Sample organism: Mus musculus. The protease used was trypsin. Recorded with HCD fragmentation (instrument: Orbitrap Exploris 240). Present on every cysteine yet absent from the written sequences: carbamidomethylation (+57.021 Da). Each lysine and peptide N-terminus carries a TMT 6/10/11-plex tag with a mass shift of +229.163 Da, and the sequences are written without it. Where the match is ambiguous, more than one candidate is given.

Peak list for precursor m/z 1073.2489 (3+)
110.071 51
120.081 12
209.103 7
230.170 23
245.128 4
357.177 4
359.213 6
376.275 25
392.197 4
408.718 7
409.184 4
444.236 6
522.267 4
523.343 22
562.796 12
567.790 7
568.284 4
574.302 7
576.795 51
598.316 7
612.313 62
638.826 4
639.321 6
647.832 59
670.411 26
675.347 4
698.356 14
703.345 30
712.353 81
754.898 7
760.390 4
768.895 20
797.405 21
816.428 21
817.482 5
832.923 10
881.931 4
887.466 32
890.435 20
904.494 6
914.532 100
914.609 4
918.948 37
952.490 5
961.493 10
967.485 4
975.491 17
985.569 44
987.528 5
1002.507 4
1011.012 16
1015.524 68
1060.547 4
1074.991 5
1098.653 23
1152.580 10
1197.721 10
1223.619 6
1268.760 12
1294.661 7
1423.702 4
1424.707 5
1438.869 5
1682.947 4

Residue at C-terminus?
That is lysine (K).

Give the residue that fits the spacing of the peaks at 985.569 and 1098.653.
gap=113.084; residue=leucine or isoleucine (L/I); residue mass=113.084

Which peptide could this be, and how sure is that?
ESQELAQHAAEIGADGIAVIAPFFFK 99%

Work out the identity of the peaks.
914.532 (y5); 712.353 (b11 2+); 1015.524 (b7); 612.313 (b9 2+); 647.832 (b10 2+); 110.071 (H immonium); 576.795 (b8 2+); 985.569 (y6); 918.948 (b16 2+); 887.466 (b6); 703.345 (b4); 670.411 (y3); 376.275 (y1); 1098.653 (y7); 230.170 (tag ion); 523.343 (y2); 816.428 (b5); 797.405 (b13 2+); 890.435 (b15 2+); 768.895 (b12 2+); 975.491 (b17 2+); 1011.012 (b18 2+); 1268.760 (y9); 120.081 (F immonium); 1197.721 (y8); 832.923 (b14 2+); 1152.580 (b8); 1294.661 (b10); 209.103 (HA internal); 567.790 (b8-H2O 2+); 574.302 (b3); 359.213 (b1); 639.321 (b10-NH3 2+); 1223.619 (b9); 987.528 (a7); 1424.707 (b11 isotope); 817.482 (y4); 1438.869 (y11); 1423.702 (b11); 409.184 (HAAE internal); 245.128 (PF internal); 568.284 (b8-NH3 2+); 357.177 (IGAD internal); 638.826 (b10-H2O 2+); 392.197 (PFF internal); 675.347 (a4); 881.931 (b15-NH3 2+); 1060.547 (b19 2+)